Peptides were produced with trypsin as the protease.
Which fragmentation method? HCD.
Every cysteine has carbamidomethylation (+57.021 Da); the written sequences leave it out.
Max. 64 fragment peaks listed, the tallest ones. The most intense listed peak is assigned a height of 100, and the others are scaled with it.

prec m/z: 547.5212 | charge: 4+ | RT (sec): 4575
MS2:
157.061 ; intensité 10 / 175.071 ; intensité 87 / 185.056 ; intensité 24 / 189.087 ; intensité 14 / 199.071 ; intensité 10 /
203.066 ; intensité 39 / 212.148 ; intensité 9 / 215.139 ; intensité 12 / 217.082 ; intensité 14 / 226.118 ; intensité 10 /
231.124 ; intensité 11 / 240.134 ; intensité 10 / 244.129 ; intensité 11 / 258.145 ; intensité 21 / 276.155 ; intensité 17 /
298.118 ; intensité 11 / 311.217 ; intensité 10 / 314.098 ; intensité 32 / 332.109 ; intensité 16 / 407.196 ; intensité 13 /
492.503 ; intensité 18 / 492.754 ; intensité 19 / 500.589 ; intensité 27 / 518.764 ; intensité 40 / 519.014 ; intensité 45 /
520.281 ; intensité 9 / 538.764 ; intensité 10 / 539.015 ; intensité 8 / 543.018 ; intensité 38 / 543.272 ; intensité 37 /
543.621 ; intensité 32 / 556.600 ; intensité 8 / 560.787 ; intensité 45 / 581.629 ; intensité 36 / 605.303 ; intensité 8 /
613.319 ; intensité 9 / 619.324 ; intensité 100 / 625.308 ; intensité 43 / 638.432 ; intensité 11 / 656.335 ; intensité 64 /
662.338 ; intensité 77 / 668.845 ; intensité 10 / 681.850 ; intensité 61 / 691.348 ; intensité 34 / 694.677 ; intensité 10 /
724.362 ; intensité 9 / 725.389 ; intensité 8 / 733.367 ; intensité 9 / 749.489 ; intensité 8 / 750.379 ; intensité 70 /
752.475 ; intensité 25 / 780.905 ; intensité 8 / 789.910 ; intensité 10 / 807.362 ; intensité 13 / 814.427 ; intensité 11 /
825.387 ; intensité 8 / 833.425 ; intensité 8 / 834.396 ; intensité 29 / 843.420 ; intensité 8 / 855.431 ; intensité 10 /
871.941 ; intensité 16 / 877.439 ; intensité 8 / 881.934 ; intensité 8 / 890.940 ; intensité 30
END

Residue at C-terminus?
It is lysine (K).

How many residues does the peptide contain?
It contains 18 residues.

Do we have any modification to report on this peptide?
No, none to report.

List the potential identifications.
DSELDKHLESRVEEIMEK (high, 99%)

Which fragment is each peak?
y2 = 276.155, y3 = 407.196, y4 = 520.281, y7 = 877.439, y9^2 = 560.787, y10^2 = 625.308, y11^2 = 681.850, y12^2 = 750.379, y12^3 = 500.589, y13^2 = 814.427, y14^2 = 871.941, y14^3 = 581.629, y15^3 = 619.324, y16^3 = 662.338, y17^3 = 691.348, y17^4 = 518.764, b2 = 203.066, b3 = 332.109, b14^2 = 834.396, b14^3 = 556.600, b15^2 = 890.940, y2-H2O = 258.145, b2-H2O = 185.056, b3-H2O = 314.098, b7-H2O = 807.362, b15-H2O^2 = 881.934, a2 = 175.071, precursor-H2O^4 = 543.018, SE-CO internal = 189.087, SE-H2O internal = 199.071, SE internal = 217.082, DK internal = 244.129, y17^4 isotope = 519.014, precursor-H2O^4 isotope = 543.272